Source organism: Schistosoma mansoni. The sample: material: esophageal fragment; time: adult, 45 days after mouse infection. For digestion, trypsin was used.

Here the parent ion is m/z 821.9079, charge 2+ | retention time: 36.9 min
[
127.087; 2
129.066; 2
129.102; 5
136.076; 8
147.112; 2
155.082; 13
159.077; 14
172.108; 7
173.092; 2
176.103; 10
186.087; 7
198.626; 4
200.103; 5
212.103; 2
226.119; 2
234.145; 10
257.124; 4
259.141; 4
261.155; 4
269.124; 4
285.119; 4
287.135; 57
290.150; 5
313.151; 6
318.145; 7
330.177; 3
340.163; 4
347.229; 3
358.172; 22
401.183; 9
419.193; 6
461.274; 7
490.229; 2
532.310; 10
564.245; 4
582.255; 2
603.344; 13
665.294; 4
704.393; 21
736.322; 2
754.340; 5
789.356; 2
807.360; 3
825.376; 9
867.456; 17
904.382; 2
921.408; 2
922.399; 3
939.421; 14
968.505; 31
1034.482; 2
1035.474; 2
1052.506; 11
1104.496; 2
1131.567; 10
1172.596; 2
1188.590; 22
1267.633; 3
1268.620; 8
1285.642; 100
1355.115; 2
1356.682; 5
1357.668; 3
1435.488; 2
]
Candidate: TGQAPGYTYTAANISK, 0.99
Modified residues: none | Chemical formula: C72H111N19O25 | Precursor mass error: +0.8 ppm | Bond coverage: 14 of 15 | Measured neutral mass: 1641.801 Da
Assigned peaks:
127.087  PG-CO internal
129.102  y1-H2O
136.076  Imm-Y
147.112  y1
155.082  PG internal
159.077  b2
172.108  QA-CO internal
173.092  TA internal
186.087  GQ internal
200.103  QA internal
226.119  APG internal
234.145  y2
257.124  GQA internal
259.141  a3
269.124  b3-H2O
287.135  b3
318.145  PGY internal
330.177  a4
340.163  b4-H2O
347.229  y3
358.172  b4
419.193  PGYT internal
461.274  y4
532.310  y5
582.255  PGYTY internal
603.344  y6
704.393  y7
867.456  y8
921.408  b9-H2O
922.399  b9-NH3
939.421  b9
968.505  y9
1131.567  y10
1188.590  y11
1267.633  y12-H2O
1268.620  y12-NH3
1285.642  y12
1356.682  y13